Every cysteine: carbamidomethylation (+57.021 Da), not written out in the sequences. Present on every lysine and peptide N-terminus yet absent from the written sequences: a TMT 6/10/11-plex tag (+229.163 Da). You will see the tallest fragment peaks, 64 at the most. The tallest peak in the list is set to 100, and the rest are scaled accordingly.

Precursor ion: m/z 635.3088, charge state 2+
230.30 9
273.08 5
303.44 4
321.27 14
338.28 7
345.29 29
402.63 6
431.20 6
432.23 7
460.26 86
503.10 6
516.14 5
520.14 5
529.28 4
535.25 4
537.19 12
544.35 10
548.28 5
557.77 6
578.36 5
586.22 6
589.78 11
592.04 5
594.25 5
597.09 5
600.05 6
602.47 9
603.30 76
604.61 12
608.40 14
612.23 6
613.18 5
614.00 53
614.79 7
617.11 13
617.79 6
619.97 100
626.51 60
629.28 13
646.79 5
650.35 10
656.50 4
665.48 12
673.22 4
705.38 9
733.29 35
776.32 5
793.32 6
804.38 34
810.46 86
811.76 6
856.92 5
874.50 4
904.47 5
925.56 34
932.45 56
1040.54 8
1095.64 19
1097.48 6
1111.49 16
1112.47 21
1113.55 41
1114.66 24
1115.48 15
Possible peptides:
1. DDCLAQYR	0.99
Calculated mass: 1268.6022 Da
Error: +0.6 ppm
Explained intensity: 45%
Source protein: Nucleoprotein TPR (PAPYR_4421, A0ABQ8UKC9)
Protein's organism: Paratrimastix pyriformis
Observed mass: 1268.603 Da
Assigned peaks:
321.27,y2-17
338.28,y2
345.29,b1
432.23,a2
460.26,b2
537.19,y4
626.51,precursor-18^2+
650.35,y5
705.38,a4
733.29,b4
793.32,y6-17
804.38,b5
810.46,y6
904.47,a6
925.56,y7
932.45,b6
1095.64,b7

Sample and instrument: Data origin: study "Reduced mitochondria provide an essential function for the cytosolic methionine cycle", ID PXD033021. The sample was obtained from Paratrimastix pyriformis. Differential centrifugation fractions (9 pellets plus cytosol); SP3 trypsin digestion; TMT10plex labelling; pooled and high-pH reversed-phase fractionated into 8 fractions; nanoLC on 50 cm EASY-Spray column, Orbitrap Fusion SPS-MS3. Cleaved with trypsin. The measurements used Orbitrap Fusion as the mass spectrometer and CID for fragmentation. Low-resolution MS/MS; allow 0.5 m/z on fragment masses.